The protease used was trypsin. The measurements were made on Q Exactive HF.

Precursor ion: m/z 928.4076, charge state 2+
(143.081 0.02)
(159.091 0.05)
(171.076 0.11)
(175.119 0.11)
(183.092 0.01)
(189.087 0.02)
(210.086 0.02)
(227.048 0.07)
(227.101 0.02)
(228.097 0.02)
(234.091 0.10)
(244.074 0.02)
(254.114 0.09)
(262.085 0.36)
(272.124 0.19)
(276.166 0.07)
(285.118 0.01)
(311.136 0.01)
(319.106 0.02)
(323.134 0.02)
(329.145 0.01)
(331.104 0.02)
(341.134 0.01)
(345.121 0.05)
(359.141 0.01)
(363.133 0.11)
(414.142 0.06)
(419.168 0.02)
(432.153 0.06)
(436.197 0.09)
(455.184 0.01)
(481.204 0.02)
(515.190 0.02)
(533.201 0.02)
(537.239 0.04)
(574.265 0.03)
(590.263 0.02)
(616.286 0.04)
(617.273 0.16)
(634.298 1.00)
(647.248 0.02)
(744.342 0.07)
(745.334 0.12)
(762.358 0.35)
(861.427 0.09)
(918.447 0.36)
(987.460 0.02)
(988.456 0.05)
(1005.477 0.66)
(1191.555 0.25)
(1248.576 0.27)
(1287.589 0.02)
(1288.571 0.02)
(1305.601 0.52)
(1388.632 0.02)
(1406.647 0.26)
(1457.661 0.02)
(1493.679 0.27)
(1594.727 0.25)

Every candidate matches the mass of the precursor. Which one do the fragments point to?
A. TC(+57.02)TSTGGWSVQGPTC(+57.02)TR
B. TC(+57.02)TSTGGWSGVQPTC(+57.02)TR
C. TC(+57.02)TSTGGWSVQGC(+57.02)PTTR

It is B, TC(+57.02)TSTGGWSGVQPTC(+57.02)TR. b and y ions matched to peaks: 15 for A, 17 for B and 13 for C.

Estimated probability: 0.99
Labelled peaks:
- y5, 634.298
- y9, 1005.477
- y12, 1305.601
- y8, 918.447
- b2, 262.085
- y6, 762.358
- y14, 1493.679
- y11, 1248.576
- y13, 1406.647
- y10, 1191.555
- y15, 1594.727
- y5-NH3, 617.273
- y6-NH3, 745.334
- b3, 363.133
- int TS-H2O, 171.076
- y1, 175.119
- a2, 234.091
- y7, 861.427
- y3, 436.197
- y6-H2O, 744.342
- y2, 276.166
- b4-H2O, 432.153
- b3-H2O, 345.121
- imm(W), 159.091
- y9-NH3, 988.456
- y4, 537.239
- y5-H2O, 616.286
- b2-H2O, 244.074
- y3-NH3, 419.168
- int TS, 189.087
- b5-H2O, 533.201
- y9-H2O, 987.460
- y13-H2O, 1388.632
- b7-H2O, 647.248
- y12-NH3, 1288.571
- y12-H2O, 1287.589
- int PTC(+57.02), 359.141